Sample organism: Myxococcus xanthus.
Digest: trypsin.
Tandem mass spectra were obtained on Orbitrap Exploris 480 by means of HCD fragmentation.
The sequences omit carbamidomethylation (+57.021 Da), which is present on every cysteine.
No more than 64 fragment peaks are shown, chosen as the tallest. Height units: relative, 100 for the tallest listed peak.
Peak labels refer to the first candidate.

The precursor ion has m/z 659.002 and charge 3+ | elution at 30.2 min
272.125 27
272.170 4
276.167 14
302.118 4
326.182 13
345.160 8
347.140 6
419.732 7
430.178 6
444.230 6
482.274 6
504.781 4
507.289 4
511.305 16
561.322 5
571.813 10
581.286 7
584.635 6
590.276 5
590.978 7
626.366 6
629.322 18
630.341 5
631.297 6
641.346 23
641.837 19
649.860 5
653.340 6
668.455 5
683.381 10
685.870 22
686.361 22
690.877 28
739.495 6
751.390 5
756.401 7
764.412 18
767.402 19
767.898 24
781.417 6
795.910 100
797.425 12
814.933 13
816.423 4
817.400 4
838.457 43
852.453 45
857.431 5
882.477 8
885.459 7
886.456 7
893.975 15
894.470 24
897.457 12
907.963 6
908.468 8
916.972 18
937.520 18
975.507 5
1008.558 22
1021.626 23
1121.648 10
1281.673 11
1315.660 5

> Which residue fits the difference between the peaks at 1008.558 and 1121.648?
Taking the difference yields 113.090, in agreement with leucine or isoleucine (L/I), residue mass 113.084.

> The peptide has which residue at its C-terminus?
Histidine, written H.

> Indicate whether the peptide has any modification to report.
No modification to report.

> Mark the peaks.
838.457 y_9+ | 690.877 y_14++ | 894.470 y_18++ M+1 | 641.346 y_13++ | 1008.558 y_11+ | 764.412 y_15++ | 937.520 y_10+ | 893.975 y_18++ | 814.933 y_16++ | 326.182 y_3+ | 1281.673 y_13+ | 1121.648 y_12+ | 345.160 int(CLA) | 419.732 y_9++ | 885.459 y_18-NH3++ | 430.178 b_5-H2O+ | 781.417 y_8+ | 482.274 y_5+ | 347.140 b_4+ | 444.230 int(VCLA) | 561.322 y_12++ | 504.781 y_11++

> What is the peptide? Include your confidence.
GMGTTFVCLAVGGNKGVIGH, probability 99%

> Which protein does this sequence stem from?
Protein phosphatase (BHS09_21690, A0AAE6G1P6), residues 112 to 131; number of other genes with the same peptide: 1.

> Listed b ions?
b4.

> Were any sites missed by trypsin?
1 (after K15).

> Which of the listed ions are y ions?
y3, y5, y8, y9, y10, y11, y12, y13, y14, y15, y16 and y18.